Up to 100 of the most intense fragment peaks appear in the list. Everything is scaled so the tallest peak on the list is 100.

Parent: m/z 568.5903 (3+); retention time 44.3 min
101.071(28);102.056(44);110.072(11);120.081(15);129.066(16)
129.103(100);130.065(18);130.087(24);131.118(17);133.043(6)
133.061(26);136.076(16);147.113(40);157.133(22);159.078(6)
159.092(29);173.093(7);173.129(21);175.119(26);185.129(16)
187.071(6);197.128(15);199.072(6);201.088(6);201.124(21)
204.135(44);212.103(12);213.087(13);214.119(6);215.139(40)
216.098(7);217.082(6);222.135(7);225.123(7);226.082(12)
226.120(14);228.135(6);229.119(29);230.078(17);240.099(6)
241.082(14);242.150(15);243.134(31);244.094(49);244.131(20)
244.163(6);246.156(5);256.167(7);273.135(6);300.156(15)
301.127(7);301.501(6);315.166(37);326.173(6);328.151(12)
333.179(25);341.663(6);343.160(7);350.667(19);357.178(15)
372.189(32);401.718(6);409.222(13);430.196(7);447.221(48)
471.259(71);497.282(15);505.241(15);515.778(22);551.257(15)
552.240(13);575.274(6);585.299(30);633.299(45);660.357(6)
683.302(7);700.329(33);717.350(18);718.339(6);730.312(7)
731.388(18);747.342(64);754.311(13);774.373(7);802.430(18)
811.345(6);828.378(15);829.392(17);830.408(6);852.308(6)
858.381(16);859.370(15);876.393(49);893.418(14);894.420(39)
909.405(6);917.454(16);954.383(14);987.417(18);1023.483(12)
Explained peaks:
mz,ion
101.07,imm Q
102.06,imm E
129.10,y1-18
130.09,y1-17
147.11,y1
159.09,imm W
204.14,y2
226.12,b2-18
228.14,int AGV
244.09,int N(deam)AG
244.13,b2
315.17,b3
333.18,y3
341.66,b7-18^2+
343.16,int N(deam)AGV
350.67,b7^2+
372.19,b4
430.20,y4-17
447.22,y4
471.26,b5
585.30,b6
633.30,y5
683.30,b7-17
700.33,b7
730.31,y6-17
747.34,y6
828.38,b8
858.38,y7-18
859.37,y7-17
876.39,y7
987.42,y8-17
Sequence: KN(deam)AGVNDQENWNEGK (prob. 0.98)
Elemental formula: C70H106N22O28 | Calculated mass: 1702.7547 Da | Error: -3.3 ppm | Backbone bonds with an ion: 13 of 14 | Neutral mass: 1702.749 Da

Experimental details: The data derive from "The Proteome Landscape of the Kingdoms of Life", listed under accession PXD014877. Experimental condition: organism: Gallus gallus; fraction: high-pH fraction 7. Peptides were generated by digestion with trypsin. Instrument: Q Exactive; fragmentation: HCD.